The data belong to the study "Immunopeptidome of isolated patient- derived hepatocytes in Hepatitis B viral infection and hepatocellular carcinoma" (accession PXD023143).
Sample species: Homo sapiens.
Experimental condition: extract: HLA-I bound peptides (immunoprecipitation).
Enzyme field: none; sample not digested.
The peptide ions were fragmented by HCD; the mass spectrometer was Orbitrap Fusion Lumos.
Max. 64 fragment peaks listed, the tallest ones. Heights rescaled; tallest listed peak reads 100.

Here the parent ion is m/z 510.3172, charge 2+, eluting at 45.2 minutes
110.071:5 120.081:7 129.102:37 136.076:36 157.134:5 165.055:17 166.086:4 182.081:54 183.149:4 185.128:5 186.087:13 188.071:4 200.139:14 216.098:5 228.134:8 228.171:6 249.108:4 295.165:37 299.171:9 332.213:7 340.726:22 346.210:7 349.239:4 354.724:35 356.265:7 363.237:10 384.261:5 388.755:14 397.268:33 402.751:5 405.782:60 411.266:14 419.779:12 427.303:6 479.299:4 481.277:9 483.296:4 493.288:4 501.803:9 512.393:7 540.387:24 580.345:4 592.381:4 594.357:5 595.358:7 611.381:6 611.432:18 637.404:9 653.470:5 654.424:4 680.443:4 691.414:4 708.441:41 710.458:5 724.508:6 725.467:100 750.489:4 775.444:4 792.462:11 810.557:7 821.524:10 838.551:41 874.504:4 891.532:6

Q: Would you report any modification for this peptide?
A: No reportable modification.

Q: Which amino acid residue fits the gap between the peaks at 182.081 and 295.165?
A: For a gap of 113.084, the match is leucine or isoleucine (L/I), with residue mass 113.084.

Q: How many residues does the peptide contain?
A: 9 residues.

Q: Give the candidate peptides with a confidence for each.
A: KVKAIANLY (99%)

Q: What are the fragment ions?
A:
136.076 → imm. Y
157.134 → int. AI-28
182.081 → y1
185.128 → int. AI
186.087 → int. AN
200.139 → int. KA
228.134 → int. NL
228.171 → b2
295.165 → y2
299.171 → int. IAN
354.724 → b7-17^2
356.265 → b3
363.237 → b7^2
384.261 → int. KAIA
411.266 → b8-17^2
419.779 → b8^2
427.303 → b4
501.803 → p-17^2
512.393 → a5
540.387 → b5
708.441 → b7-17
725.467 → b7
792.462 → y7
810.557 → a8
821.524 → b8-17
838.551 → b8
874.504 → y8-17
891.532 → y8

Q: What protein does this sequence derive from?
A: Ran GTPase-activating protein 1 (RANGAP1, P46060), residues 528 to 536.

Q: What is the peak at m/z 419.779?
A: m/z 419.779 is labelled b8^2, which refers to the first 8 residues (KVKAIANL), charge 2+.

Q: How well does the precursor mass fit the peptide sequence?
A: m/z (calc) = 510.3160; error = +2.3 ppm.